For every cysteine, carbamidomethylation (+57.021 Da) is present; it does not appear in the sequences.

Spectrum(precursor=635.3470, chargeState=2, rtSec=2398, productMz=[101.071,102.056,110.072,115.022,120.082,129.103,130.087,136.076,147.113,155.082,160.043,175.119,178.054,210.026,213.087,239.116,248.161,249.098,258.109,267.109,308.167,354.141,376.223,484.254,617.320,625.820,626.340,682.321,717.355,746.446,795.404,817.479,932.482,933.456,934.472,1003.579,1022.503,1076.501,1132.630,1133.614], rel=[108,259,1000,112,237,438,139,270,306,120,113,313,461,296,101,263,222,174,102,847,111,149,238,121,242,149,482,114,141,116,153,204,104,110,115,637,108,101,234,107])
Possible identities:
#1 HESVASALVGATK | 0.99
Elemental formula: C54H92N16O19
Mass error: +5.5 ppm
Explained intensity: 62%
Order not fixed by the main ion series: S6-A7, G10-A11
Peak labels:
m/z 110.072: imm(H)
m/z 267.109: b2
m/z 1003.579: y11
m/z 626.340: precursor-H2O++
m/z 129.103: y1-H2O
m/z 147.113: y1
m/z 239.116: a2
m/z 102.056: imm(E)
m/z 376.223: y4
m/z 1132.630: y12
m/z 248.161: y2
m/z 817.479: y9
m/z 249.098: b2-H2O
m/z 795.404: b8
m/z 354.141: b3
m/z 130.087: y1-NH3
m/z 746.446: y8
m/z 682.321: b7

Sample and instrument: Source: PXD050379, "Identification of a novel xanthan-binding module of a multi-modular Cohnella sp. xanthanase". The sample was obtained from Cohnella sp. Sample details: strain: 56 VKM B-36720; genome: JAZDQE000000000; material: culture supernatant (secretome); extract: in-gel tryptic digest. Proteolysis was carried out with trypsin. Instrument and fragmentation method: Q Exactive HF, HCD.